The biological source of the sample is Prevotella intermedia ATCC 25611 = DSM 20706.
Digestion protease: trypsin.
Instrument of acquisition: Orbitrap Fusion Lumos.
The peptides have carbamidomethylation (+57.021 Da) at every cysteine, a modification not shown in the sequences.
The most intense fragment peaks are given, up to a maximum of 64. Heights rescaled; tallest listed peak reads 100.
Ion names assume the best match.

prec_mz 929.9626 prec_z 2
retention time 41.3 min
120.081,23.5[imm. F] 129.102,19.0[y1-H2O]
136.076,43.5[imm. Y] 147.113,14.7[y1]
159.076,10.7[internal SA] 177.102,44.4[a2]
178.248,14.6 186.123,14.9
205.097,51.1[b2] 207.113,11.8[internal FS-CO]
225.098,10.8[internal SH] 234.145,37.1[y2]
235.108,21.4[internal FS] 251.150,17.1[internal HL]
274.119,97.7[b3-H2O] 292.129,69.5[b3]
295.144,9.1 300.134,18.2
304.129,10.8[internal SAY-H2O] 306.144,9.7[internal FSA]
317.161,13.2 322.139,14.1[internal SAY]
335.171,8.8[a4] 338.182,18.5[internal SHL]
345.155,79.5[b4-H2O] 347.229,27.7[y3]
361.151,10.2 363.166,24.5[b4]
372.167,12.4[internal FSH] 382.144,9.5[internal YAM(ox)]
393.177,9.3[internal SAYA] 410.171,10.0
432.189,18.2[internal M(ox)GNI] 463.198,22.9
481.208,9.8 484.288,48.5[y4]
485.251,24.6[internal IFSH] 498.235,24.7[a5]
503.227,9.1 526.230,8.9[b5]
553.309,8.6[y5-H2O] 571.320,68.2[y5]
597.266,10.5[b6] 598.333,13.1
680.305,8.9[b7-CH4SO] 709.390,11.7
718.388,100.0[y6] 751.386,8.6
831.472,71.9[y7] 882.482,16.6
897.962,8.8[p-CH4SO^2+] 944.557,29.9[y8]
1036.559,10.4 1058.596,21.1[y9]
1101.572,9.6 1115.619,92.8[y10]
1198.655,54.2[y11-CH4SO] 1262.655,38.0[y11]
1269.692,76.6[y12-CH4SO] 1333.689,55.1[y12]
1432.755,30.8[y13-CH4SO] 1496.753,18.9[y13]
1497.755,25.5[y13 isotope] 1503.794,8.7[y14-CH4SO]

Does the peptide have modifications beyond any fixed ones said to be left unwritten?
Yes, report oxidation on M7.

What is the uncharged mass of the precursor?
1857.911 Da, calculated as (m/z − 1.00728) × 2.

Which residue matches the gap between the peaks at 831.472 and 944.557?
With a residue mass of 113.084, leucine or isoleucine (L/I) matches the gap of 113.085.

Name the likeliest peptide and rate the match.
GFSAYAM(ox)GNIIFSHLSK, probability 99%

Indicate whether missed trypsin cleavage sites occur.
Count: 0.

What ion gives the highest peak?
m/z 718.388: y6, the last 6 residues (FSHLSK), charge 1+.

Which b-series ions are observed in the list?
b2, b3, b4, b5 and b6.

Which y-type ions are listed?
y1, y2, y3, y4, y5, y6, y7, y8, y9, y10, y11, y12 and y13.